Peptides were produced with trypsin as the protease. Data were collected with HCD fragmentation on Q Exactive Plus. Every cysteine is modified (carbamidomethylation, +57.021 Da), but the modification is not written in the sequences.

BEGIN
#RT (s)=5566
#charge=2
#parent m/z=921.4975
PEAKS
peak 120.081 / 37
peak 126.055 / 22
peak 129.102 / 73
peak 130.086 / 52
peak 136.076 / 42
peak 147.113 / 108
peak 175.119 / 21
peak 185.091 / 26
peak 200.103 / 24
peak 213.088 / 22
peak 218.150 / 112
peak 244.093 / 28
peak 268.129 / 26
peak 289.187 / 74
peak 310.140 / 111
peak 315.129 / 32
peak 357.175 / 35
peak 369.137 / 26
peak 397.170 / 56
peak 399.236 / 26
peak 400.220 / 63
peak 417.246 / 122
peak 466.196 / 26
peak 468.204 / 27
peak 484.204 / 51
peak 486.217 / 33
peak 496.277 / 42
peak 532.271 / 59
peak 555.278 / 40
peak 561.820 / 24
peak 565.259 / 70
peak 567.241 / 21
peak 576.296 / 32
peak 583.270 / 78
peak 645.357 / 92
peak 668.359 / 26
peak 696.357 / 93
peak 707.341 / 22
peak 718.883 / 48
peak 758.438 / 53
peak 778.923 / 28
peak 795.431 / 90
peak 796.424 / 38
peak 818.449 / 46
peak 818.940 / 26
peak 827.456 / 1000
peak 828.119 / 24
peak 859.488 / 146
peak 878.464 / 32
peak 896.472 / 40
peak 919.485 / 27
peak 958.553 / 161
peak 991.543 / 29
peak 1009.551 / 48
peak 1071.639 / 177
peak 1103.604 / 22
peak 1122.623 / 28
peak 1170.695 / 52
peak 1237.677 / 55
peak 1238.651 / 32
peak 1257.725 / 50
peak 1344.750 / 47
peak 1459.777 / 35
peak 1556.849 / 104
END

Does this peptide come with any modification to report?
No modification to report.

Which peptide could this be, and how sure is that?
- TSPPDSSVIVTLLDQAAK, probability 99%

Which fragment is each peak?
y1-H2O = 129.102 | y1-NH3 = 130.086 | y1 = 147.113 | int SP = 185.091 | int QA = 200.103 | int PD = 213.088 | y2 = 218.150 | int DQ = 244.093 | b3-H2O = 268.129 | y3 = 289.187 | int PPD = 310.140 | int DQA = 315.129 | int LDQ = 357.175 | int SPPD = 397.170 | y4-H2O = 399.236 | y4-NH3 = 400.220 | y4 = 417.246 | int PPDSS = 484.204 | int PDSSV = 486.217 | y5 = 532.271 | b6-H2O = 567.241 | int PPDSSV = 583.270 | y6 = 645.357 | y7 = 758.438 | y15++ = 778.923 | y16-H2O++ = 818.449 | y16-NH3++ = 818.940 | y16++ = 827.456 | y8 = 859.488 | y9 = 958.553 | y10 = 1071.639 | y11 = 1170.695 | y12 = 1257.725 | y14 = 1459.777 | y15 = 1556.849

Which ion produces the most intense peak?
m/z 827.456 = y16++; the last 16 residues (PPDSSVIVTLLDQAAK), charge 2+.

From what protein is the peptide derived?
NAD-dependent protein deacetylase sirtuin-1 (SIRT1, Q96EB6), residues 544 to 561.